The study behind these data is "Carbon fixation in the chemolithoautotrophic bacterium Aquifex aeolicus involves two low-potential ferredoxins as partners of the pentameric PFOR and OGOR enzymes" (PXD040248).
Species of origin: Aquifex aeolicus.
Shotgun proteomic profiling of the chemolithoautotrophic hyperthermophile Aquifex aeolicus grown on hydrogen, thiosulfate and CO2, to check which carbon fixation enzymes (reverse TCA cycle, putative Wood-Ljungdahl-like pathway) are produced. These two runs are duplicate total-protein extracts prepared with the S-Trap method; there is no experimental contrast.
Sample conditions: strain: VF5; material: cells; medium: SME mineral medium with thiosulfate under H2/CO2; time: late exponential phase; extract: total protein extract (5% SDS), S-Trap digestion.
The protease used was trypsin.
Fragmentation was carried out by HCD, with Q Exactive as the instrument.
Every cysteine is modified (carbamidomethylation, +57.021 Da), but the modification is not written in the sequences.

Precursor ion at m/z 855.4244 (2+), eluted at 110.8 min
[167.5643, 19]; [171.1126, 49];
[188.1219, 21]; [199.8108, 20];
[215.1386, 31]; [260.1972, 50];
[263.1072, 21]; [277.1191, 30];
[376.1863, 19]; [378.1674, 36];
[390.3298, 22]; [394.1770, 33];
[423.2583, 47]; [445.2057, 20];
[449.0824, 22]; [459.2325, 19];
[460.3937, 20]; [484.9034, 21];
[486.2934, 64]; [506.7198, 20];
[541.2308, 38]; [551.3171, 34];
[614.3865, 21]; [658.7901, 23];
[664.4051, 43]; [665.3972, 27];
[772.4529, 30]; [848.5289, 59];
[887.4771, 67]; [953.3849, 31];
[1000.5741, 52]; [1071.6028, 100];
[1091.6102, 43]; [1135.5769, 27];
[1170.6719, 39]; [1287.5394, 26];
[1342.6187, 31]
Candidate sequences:
#1 VAGDEM(ox)NEAIIQYIK (confidence 99%)
Modifications: oxidation on M6; Chemical formula: C74H120N18O26S; Matched intensity: 25%; Backbone bonds with an ion: 7 of 14; Source protein: Cell shape-determining protein MreB (mreB, O67013); Position in protein: 186-200; Organism: Aquifex aeolicus; Measured neutral mass: 1708.834 Da
Peak identities:
y7: 848.5289
y2: 260.1972
b2: 171.1126
y3: 423.2583
y9: 1091.6102
y5: 664.4051
y4: 551.3171
Further peaks fit a co-eluting peptide: YTFEVALDASKPEIK (2+), giving y4 486.2934, b4 541.2308, y5 614.3865, y7 772.4529, y9 1000.5741, y10 1071.6028, y11 1170.6719